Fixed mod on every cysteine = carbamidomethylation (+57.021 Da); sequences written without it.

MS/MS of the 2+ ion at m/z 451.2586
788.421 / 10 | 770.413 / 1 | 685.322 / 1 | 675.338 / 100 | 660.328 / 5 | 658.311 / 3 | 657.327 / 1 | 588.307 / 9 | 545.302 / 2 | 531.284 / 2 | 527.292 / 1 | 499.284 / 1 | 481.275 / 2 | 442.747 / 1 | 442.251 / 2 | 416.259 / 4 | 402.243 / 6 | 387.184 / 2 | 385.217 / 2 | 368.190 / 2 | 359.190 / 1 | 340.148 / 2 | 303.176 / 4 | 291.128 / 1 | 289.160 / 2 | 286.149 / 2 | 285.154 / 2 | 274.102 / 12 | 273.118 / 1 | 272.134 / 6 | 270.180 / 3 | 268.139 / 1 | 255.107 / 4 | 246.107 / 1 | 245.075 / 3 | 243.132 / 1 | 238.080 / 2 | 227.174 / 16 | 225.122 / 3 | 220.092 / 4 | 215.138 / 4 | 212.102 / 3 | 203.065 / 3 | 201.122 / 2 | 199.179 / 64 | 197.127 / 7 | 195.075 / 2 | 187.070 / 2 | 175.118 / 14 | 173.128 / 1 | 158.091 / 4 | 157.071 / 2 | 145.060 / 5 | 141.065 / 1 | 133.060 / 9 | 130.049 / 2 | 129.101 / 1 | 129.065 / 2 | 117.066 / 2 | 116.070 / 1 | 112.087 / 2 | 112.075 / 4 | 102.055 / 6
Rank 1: IISGEINR
Assignment confidence: 0.99
Mods: none | Monoisotopic mass: 900.5029 Da | Explained intensity: 77% | Bonds covered: 7 of 7
Labelled peaks: y(1) = 175.118; y(2) = 289.160; y(3) = 402.243; y(4) = 531.284; y(5) = 588.307; y(6) = 675.338; y(7) = 788.421; b(2) = 227.174; y(1)-17 = 158.091; y(2)-17 = 272.134; y(3)-17 = 385.217; y(6)-18 = 657.327; y(6)-17 = 658.311; y(7)-18 = 770.413; a(2) = 199.179; p-18(2+) = 442.251; p-17(2+) = 442.747; int(SG-28) = 117.066; int(SG) = 145.060; int(IS-28) = 173.128; int(GE) = 187.070; int(IS) = 201.122; int(EI-28) = 215.138; int(EI-18) = 225.122; int(EI) = 243.132; int(SGE) = 274.102; int(ISGE) = 387.184; imm E = 102.055; imm R-17 = 112.087

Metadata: Taxon: Brugia malayi. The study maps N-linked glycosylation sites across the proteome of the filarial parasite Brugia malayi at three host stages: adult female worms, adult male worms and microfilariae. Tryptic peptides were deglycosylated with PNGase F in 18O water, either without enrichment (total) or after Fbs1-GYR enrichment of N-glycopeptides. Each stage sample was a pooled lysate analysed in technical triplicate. Sample conditions: material: whole worms; time: adult female; treatment: PNGase F deglycosylation in 18O water; extract: total tryptic peptides (no enrichment). Proteolytic enzyme: trypsin. Note that the data were acquired on Q Exactive with HCD fragmentation.